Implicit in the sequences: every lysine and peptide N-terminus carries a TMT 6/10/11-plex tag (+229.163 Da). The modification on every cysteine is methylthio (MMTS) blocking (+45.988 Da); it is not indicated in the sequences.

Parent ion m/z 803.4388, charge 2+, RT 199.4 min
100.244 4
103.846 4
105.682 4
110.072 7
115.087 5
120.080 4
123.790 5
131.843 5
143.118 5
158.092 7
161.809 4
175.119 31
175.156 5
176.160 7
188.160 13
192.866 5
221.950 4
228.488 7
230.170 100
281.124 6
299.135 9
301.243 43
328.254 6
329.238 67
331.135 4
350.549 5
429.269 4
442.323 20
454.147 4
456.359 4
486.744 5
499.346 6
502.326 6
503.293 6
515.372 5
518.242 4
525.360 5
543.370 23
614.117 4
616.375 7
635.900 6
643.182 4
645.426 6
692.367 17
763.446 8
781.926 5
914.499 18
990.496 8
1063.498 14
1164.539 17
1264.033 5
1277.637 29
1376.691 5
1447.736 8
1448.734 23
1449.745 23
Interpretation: VLTCPSNLGTGLR
Reliability: 0.99
Monoisotopic mass: 1604.8581 Da
Precursor error: +3.1 ppm
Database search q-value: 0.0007
Protein match: Creatine kinase M-type (CKM, P00563)
Order not fixed by the main ion series: P5-N7, G9-L12
Fragment annotation: y1 +R (175.119), y5 (503.293), y6 +L (616.375), y9 +PSN (914.499), y10 +C (1063.498), y11 +T (1164.539), y12 +L (1277.637), b1 +V (329.238), b2 +L (442.323), b3 +T (543.370), b4 +C (692.367), b7 +PSN (990.496), y1-NH3 (158.092), b3-H2O (525.360), a1 (301.243), a3 (515.372), internal PSN-H2O (281.124), internal PSN (299.135), cleaved tag (230.170)

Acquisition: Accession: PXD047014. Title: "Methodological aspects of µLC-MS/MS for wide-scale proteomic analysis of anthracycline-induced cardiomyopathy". The analysed material came from Oryctolagus cuniculus. The sample: strain: New Zealand White; material: left ventricular myocardium; tmt channels: daunorubicin-treated and saline control, 3 animals each. The protease used was trypsin. Instrument: Q Exactive, HCD.